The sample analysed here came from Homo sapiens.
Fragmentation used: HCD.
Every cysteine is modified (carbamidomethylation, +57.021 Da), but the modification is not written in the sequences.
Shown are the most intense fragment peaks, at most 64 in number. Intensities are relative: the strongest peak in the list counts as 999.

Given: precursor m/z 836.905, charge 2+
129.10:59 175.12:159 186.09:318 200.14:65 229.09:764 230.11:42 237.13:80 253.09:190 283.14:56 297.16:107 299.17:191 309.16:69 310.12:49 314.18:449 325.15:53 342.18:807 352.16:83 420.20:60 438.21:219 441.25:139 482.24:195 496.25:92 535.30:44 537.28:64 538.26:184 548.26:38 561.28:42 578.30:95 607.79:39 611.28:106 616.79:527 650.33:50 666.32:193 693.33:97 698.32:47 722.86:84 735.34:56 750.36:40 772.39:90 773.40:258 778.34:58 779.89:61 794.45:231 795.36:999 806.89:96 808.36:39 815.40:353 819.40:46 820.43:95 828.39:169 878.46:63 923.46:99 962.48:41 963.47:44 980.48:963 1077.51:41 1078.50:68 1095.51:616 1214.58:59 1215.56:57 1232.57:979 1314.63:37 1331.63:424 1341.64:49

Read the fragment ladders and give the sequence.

Since the precursor at m/z 836.905 has charge 2+, its neutral mass is 1671.795 Da.

For the y series, read from the C-terminus and start from water plus a proton (19.018):
y1 175.12: +156.10 = R
y? 482.24: +307.12 = a gap (residues unknown)
y? 611.28: +129.04 = E
y? 698.32: +87.04 = S
y? 795.36: +97.04 = P
y? 923.46: +128.10 = K
y? 980.48: +57.02 = G
y? 1095.51: +115.03 = D
y? 1232.57: +137.06 = H
y? 1331.63: +99.06 = V
Gap from the last y ion to MH+: 341.17 = a gap (residues unknown)

The b series is read from the N-terminus and starts from a proton (1.007):
b2 229.09: +228.08 = a gap that may be M + P, or N + N (this step gives no order)
b3 342.18: +113.09 = L/I
b4 441.25: +99.07 = V
b5 578.30: +137.05 = H
b6 693.33: +115.03 = D
b7 750.36: +57.03 = G

From these steps alone: {228.08}LVHDGKPSE{307.12}R. L is written for L/I.

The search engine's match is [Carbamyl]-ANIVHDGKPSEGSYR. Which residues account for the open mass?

[Carbamyl]-AN weighs 228.086, for the gap of 228.08.
GSY weighs 307.117, for the gap of 307.12.
Total: 1671.796 Da calculated, 1671.795 Da from the precursor.

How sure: 0.99
Peak annotations:
mz,ion
175.12,y1
482.24,y4
611.28,y5
698.32,y6
795.36,y7
923.46,y8
980.48,y9
1095.51,y10
548.26,y10²⁺
1232.57,y11
616.79,y11²⁺
1331.63,y12
666.32,y12²⁺
722.86,y13²⁺
779.89,y14²⁺
229.09,b2
342.18,b3
441.25,b4
578.30,b5
693.33,b6
750.36,b7
778.34,y7-NH3
962.48,y9-H2O
607.79,y11-H2O²⁺
325.15,b3-NH3
561.28,b5-NH3
314.18,a3
828.39,precursor-NH3²⁺
237.13,int(VH)
253.09,int(HD)
310.12,int(HDG)
352.16,int(VHD)
438.21,int(HDGK)